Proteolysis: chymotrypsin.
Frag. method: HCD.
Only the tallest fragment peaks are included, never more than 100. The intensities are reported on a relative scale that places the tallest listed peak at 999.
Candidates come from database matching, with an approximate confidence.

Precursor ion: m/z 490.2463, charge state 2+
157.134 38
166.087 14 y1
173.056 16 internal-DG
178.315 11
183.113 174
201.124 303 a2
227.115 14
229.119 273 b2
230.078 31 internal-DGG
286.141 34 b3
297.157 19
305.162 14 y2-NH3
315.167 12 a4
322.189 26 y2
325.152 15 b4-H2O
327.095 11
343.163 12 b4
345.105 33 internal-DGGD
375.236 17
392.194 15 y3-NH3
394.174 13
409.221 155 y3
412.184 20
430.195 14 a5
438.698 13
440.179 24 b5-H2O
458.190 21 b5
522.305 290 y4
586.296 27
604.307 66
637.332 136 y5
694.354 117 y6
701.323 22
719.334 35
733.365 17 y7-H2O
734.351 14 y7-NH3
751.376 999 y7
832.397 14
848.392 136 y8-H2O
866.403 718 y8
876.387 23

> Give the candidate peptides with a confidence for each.
LDGGDLSRF
Match probability: 99%

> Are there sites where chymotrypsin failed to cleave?
Yes, 2: after L1 and L6.

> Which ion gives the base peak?
m/z 751.376 is identified as y7, representing the last 7 residues (GGDLSRF), charge 1+.